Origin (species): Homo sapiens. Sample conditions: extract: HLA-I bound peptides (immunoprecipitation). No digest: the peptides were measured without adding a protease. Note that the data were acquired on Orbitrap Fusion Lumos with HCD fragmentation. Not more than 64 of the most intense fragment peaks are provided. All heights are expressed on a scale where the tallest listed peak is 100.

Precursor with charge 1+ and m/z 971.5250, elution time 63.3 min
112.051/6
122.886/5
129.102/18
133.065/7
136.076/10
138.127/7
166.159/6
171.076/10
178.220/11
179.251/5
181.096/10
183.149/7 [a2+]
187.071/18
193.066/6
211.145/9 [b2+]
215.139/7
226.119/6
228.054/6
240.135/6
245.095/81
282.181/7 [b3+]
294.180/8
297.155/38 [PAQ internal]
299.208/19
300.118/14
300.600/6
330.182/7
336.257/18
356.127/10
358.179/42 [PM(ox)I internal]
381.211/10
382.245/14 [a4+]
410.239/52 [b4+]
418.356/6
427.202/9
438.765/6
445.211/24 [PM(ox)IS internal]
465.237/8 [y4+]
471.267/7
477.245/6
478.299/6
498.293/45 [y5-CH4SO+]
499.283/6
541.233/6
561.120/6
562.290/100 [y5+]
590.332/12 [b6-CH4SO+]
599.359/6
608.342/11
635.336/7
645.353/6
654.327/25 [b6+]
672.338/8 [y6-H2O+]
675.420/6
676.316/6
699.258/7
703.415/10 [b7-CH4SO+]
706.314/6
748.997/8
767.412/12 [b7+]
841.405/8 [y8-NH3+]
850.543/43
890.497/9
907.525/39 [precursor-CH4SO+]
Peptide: LPAQPM(ox)ISV
P(correct): 0.99
Mods: oxidation on M6
Calculated monoisotopic mass: 970.5158 Da
Precursor error: +2.0 ppm
Bonds covered: 6 of 8
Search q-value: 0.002
Species: Homo sapiens